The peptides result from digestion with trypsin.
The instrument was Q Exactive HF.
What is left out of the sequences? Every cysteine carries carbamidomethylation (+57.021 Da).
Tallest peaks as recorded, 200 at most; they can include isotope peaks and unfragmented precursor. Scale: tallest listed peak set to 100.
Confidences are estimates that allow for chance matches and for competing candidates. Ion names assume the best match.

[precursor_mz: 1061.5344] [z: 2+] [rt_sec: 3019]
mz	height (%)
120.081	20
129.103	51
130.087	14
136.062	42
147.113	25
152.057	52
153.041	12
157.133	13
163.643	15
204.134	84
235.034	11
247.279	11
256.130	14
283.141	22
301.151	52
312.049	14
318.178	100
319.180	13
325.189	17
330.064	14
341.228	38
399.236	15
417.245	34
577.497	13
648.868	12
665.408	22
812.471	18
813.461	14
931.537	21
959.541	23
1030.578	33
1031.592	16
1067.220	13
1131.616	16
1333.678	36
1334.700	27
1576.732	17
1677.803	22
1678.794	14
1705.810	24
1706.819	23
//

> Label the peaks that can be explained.
120.081 is Imm-F, 129.103 is y1-18, 130.087 is y1-17, 147.113 is y1, 157.133 is a2, 204.134 is y2, 301.151 is y3-17, 318.178 is y3, 319.180 is y3 13C, 325.189 is int. PVQ, 341.228 is b3, 399.236 is y4-18, 417.245 is y4, 665.408 is b6, 812.471 is b7, 959.541 is b8, 1030.578 is b9, 1131.616 is b10, 1333.678 is b12, 1705.810 is b15, 1706.819 is b15 13C

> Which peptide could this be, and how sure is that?
AIRPVQFFATSDNEEVNGK
Match probability: 99%

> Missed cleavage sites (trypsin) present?
Zero.

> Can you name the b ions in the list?
b3, b6, b7, b8, b9, b10, b12 and b15.

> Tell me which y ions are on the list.
y1, y2, y3 and y4.

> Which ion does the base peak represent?
m/z 318.178 = y3; the last 3 residues (NGK), charge 1+.